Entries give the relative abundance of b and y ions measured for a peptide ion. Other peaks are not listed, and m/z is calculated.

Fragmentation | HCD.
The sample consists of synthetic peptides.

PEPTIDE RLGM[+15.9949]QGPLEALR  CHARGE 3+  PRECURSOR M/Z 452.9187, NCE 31
175.119 ... 19 y1; 237.628 ... 25 b4²⁺
270.192 ... 4 b2; 288.203 ... 6 y2
301.658 ... 13 b5²⁺; 327.214 ... 27 b3
330.168 ... 35 b6²⁺; 349.713 ... 23 y6²⁺
359.240 ... 32 y3; 378.224 ... 2 y7²⁺
378.695 ... 3 b7²⁺; 474.249 ... 42 b4
488.283 ... 71 y4; 601.367 ... 46 y5
659.329 ... 39 b6; 698.420 ... 100 y6
755.441 ... 22 y7; 869.466 ... 2 b8
883.500 ... 2 y8

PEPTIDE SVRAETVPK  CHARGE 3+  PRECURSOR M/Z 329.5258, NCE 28
122.586 ... 3 y2²⁺; 147.113 ... 35 y1
172.108 ... 4 b3²⁺; 187.108 ... 4 b2
244.166 ... 100 y2; 272.148 ... 2 b5²⁺
343.209 ... 10 b3; 400.735 ... 18 y7²⁺
414.246 ... 8 b4; 444.282 ... 4 y4
450.269 ... 10 y8²⁺; 543.289 ... 19 b5
644.336 ... 25 b6

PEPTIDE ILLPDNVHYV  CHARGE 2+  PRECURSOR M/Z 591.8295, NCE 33
227.175 ... 100 b2; 281.150 ... 7 y2
340.259 ... 3 b3; 418.208 ... 36 y3
422.203 ... 35 y7²⁺; 478.745 ... 7 y8²⁺
517.277 ... 4 y4; 631.320 ... 9 y5
746.347 ... 9 y6; 843.400 ... 73 y7
956.484 ... 23 y8; 1069.568 ... 4 y9

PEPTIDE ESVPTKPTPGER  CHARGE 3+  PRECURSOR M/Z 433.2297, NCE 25
175.119 ... 2 y1; 217.082 ... 6 b2
229.622 ... 14 y4²⁺; 328.672 ... 3 y6²⁺
361.183 ... 5 y3; 392.719 ... 12 y7²⁺
443.243 ... 7 y8²⁺; 458.236 ... 27 y4
491.769 ... 100 y9²⁺; 541.304 ... 7 y10²⁺
559.283 ... 3 y5; 584.820 ... 2 y11²⁺
656.336 ... 40 y6; 784.431 ... 3 y7
885.479 ... 2 y8

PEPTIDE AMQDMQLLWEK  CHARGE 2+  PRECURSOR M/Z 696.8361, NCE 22
147.113 ... 13 y1; 203.085 ... 27 b2
276.155 ... 29 y2; 331.143 ... 22 b3
446.170 ... 16 b4; 462.235 ... 73 y3
575.319 ... 35 y4; 577.211 ... 12 b5
595.797 ... 100 y9²⁺; 661.318 ... 21 y10²⁺
688.403 ... 17 y5; 705.269 ... 11 b6
816.461 ... 27 y6; 818.354 ... 19 b7
931.438 ... 28 b8; 947.502 ... 24 y7
1062.529 ... 57 y8; 1117.517 ... 12 b9
1190.587 ... 47 y9; 1246.559 ... 5 b10

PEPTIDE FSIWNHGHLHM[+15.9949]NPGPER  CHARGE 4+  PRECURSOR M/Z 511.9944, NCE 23
175.119 ... 1 y1; 235.108 ... 19 b2
278.148 ... 11 y5²⁺; 401.214 ... 8 y3
408.687 ... 4 y7²⁺; 458.236 ... 4 y4
459.549 ... 3 b11³⁺; 466.555 ... 4 y12³⁺
477.217 ... 3 y8²⁺; 497.563 ... 11 b12³⁺
504.569 ... 5 y13³⁺; 533.759 ... 3 y9²⁺
548.921 ... 5 b14³⁺; 555.289 ... 11 y5
566.595 ... 51 y14³⁺; 602.288 ... 3 y10²⁺
604.290 ... 100 y15³⁺; 615.302 ... 5 b10²⁺
630.799 ... 4 y11²⁺; 633.301 ... 99 y16³⁺
669.331 ... 3 y6; 699.328 ... 3 y12²⁺
745.841 ... 8 b12²⁺; 756.350 ... 4 y13²⁺
849.389 ... 3 y14²⁺

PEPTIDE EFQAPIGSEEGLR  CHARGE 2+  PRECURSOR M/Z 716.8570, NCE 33
175.119 ... 3 y1; 277.118 ... 3 b2
345.224 ... 6 y3; 405.177 ... 14 b3
474.267 ... 4 y4; 476.214 ... 5 b4
479.254 ... 12 y9²⁺; 514.772 ... 2 y10²⁺
603.310 ... 2 y5; 690.342 ... 4 y6
747.363 ... 26 y7; 860.447 ... 8 y8
957.500 ... 100 y9; 1028.537 ... 25 y10
1156.596 ... 5 y11

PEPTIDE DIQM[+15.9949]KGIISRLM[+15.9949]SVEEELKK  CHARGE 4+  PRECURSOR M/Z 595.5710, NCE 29
147.113 ... 50 y1; 229.118 ... 67 b2
275.208 ... 17 y2; 345.168 ... 17 b6²⁺
388.213 ... 17 y6²⁺; 481.264 ... 17 y8²⁺
517.334 ... 8 y4; 526.624 ... 17 y13³⁺
564.318 ... 17 y14³⁺; 579.819 ... 75 b10²⁺
646.377 ... 25 y5; 675.036 ... 25 y17³⁺
689.329 ... 42 b6; 709.878 ... 8 b12²⁺
717.722 ... 100 y18³⁺; 732.890 ... 58 y12²⁺
753.394 ... 33 b13²⁺; 775.420 ... 50 y6
789.432 ... 92 y13²⁺; 802.413 ... 25 b7
845.974 ... 8 y14²⁺; 867.450 ... 8 b15²⁺
874.488 ... 25 y7

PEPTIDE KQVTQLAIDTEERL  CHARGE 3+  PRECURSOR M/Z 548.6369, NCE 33
132.102 ... 85 y1; 257.161 ... 4 b2
288.203 ... 11 y2; 293.171 ... 13 b5²⁺
324.172 ... 5 y5²⁺; 349.713 ... 16 b6²⁺
356.229 ... 9 b3; 385.232 ... 7 b7²⁺
417.246 ... 36 y3; 438.227 ... 1 y7²⁺
457.277 ... 6 b4; 546.288 ... 25 y4
585.336 ... 77 b5; 647.336 ... 59 y5
698.420 ... 50 b6; 762.363 ... 100 y6
769.457 ... 45 b7; 875.447 ... 49 y7
882.541 ... 2 b8; 946.484 ... 15 y8
997.568 ... 2 b9; 1059.568 ... 2 y9

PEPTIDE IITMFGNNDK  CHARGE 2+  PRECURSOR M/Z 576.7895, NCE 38
147.113 ... 31 y1; 227.175 ... 49 b2
262.140 ... 22 y2; 328.223 ... 19 b3
376.183 ... 28 y3; 490.226 ... 7 y4
547.247 ... 51 y5; 694.315 ... 100 y6
825.356 ... 27 y7; 926.404 ... 59 y8
1039.488 ... 8 y9

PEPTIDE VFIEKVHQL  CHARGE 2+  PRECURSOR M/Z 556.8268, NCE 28
132.102 ... 2 y1; 247.144 ... 77 b2
260.160 ... 15 y2; 360.228 ... 8 b3
377.216 ... 4 y6²⁺; 397.219 ... 24 y3
427.250 ... 2 b7²⁺; 433.758 ... 49 y7²⁺
489.271 ... 4 b4; 491.279 ... 22 b8²⁺
496.288 ... 11 y4; 507.293 ... 63 y8²⁺
617.366 ... 4 b5; 624.383 ... 24 y5
716.434 ... 9 b6; 753.425 ... 60 y6
853.493 ... 21 b7; 866.509 ... 100 y7
1013.578 ... 15 y8